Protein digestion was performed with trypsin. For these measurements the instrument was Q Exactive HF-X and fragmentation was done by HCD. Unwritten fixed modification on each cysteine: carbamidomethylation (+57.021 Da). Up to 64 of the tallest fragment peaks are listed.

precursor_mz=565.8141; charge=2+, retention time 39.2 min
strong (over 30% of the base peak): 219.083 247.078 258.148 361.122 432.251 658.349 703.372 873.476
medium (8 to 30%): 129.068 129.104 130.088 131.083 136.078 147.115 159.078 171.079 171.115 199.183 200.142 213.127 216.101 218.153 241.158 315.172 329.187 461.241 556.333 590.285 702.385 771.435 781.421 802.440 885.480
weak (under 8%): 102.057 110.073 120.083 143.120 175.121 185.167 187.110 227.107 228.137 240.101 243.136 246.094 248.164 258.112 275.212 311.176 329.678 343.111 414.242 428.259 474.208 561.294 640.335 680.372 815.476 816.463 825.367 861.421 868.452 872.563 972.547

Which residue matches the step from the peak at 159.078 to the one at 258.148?
Observed 99.070, residue mass 99.068, matched to valine (V).

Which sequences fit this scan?
#1 SAVAVLEGGEAK	99%

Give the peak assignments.
147.115 [y1], 218.153 [y2], 461.241 [y5], 590.285 [y6], 703.372 [y7], 802.440 [y8], 873.476 [y9], 972.547 [y10], 159.078 [b2], 258.148 [b3], 329.187 [b4], 428.259 [b5], 129.104 [y1-H2O], 130.088 [y1-NH3], 200.142 [y2-H2O], 311.176 [b4-H2O], 131.083 [a2], 240.101 [int GEA-H2O], 258.112 [int GEA], 102.057 [E immonium]

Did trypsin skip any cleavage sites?
None were missed.

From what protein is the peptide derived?
Chaperone protein DnaK (dnaK, A0AAW8R8X6, Carnobacterium divergens), residues 14 to 25; number of other genes with the same peptide: 1.

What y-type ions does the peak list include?
y1, y2, y5, y6, y7, y8, y9 and y10.

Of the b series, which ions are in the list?
b2, b3, b4 and b5.